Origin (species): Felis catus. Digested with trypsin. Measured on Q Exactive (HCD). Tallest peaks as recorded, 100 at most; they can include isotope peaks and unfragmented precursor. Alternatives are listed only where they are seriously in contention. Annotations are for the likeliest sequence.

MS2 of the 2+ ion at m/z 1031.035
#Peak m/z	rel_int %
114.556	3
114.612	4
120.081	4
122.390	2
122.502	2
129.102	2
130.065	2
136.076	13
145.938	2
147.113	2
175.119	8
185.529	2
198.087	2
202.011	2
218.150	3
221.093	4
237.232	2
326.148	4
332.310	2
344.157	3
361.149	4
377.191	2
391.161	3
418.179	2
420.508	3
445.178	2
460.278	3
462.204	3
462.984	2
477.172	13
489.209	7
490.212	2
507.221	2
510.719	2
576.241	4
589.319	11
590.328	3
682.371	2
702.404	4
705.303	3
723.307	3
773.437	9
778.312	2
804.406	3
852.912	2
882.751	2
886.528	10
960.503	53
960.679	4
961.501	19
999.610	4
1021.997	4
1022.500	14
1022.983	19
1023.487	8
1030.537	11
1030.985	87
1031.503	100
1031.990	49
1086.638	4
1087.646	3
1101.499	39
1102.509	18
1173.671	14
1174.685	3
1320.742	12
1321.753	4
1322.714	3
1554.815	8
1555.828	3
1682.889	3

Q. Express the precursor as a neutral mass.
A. The m/z less the proton mass (1.00728), all multiplied by 2, is 2060.055 Da.

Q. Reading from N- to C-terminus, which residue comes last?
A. Lysine, written K.

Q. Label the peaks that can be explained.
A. 120.081 (imm(F)), 129.102 (y1-H2O), 136.076 (imm(Y)), 147.113 (y1), 218.150 (y2), 221.093 (b2), 361.149 (b4-H2O), 418.179 (b5-H2O), 460.278 (y4), 489.209 (b6-H2O), 490.212 (b6-H2O 13C), 507.221 (b6), 576.241 (b7-H2O), 589.319 (y5), 590.328 (y5 13C), 702.404 (y6), 723.307 (b8-H2O), 773.437 (y7), 886.528 (y8), 999.610 (y9), 1086.638 (y10), 1087.646 (y10 13C), 1173.671 (y11), 1320.742 (y12), 1321.753 (y12 13C), 1682.889 (y16)

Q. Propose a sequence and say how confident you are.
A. YGGTGASFFSSILAIEELAK (0.99)

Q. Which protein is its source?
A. Short/branched chain specific acyl-CoA dehydrogenase, mitochondrial (ACADSB, A0ABI7X857), residues 147 to 166.

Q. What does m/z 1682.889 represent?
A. m/z 1682.889 is identified as y16, representing the last 16 residues (GASFFSSILAIEELAK), charge 1+.

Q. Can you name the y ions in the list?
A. y1, y2, y4, y5, y6, y7, y8, y9, y10, y11, y12 and y16.

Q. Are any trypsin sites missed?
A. Zero missed sites.